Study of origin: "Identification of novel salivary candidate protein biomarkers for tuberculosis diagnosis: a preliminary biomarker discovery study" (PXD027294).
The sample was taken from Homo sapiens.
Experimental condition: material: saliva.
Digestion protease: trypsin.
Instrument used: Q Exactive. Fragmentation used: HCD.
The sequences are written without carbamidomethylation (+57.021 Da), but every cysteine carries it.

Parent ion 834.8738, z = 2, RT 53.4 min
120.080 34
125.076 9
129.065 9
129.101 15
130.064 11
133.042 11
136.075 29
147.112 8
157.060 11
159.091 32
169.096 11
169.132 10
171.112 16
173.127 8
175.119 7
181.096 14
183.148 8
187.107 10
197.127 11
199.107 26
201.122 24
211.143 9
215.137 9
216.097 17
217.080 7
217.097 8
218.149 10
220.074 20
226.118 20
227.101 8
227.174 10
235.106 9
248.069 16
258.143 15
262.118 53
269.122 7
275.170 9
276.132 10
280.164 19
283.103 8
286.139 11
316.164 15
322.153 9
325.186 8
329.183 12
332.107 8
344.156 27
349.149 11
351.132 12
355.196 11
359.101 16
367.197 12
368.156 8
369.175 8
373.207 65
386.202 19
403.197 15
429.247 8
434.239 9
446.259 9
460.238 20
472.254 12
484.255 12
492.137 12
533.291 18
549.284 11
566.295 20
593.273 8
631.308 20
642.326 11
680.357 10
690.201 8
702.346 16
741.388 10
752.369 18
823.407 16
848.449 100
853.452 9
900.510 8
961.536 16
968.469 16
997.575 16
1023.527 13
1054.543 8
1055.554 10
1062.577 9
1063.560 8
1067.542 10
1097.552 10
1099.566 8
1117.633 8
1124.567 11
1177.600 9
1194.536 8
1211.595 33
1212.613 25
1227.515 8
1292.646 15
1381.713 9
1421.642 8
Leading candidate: CSEDDTLPAFSVEAK - 99%
Chemical formula: C70H109N17O28S
Monoisotopic mass: 1667.7349 Da
Cleavages seen: 10 of 14
Source protein: IgGFc-binding protein (FCGBP, Q9Y6R7)
Location: 502-516
Species: Homo sapiens
Neutral mass: 1667.733 Da
Specificity: one end was not made by the enzyme
Ions assigned: 120.080 imm F, 129.101 y1-H2O, 133.042 a1, 147.112 y1, 201.122 y2-NH3, 218.149 y2, 220.074 a2, 248.069 b2, 316.164 PAF internal, 329.183 y3-H2O, 332.107 SED internal, 359.101 b3-H2O, 367.197 y7-H2O++, 403.197 PAFS internal, 429.247 LPAF internal, 446.259 y4, 492.137 b4, 533.291 y5, 631.308 PAFSVE internal, 680.357 y6, 690.201 b6-H2O, 848.449 y8, 961.536 y9, 1062.577 y10, 1177.600 y11